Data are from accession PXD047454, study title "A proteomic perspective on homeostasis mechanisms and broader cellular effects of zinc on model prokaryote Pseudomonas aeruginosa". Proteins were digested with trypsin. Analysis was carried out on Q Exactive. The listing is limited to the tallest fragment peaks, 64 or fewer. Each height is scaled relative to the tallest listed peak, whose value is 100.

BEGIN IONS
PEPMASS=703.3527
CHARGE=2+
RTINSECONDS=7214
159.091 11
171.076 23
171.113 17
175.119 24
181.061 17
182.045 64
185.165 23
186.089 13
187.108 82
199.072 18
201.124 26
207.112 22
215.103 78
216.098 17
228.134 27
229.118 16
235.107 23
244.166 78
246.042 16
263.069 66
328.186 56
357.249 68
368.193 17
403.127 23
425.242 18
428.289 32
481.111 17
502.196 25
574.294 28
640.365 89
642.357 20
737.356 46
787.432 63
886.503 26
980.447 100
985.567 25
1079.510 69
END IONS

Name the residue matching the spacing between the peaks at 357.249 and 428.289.
Between the peaks lies a gap of 71.040, matching alanine (A), for which the residue mass is 71.037.

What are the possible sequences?
DM[+15.9949]GTVVFPDAPLK (confidence 0.99)

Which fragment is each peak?
y6: 640.365
y3: 357.249
b2: 263.069
y7: 787.432
y4: 428.289
y8: 886.503
b5-H2O: 502.196
y9: 985.567
b4-H2O: 403.127
b2-CH4SO: 199.072

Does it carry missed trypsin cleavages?
None.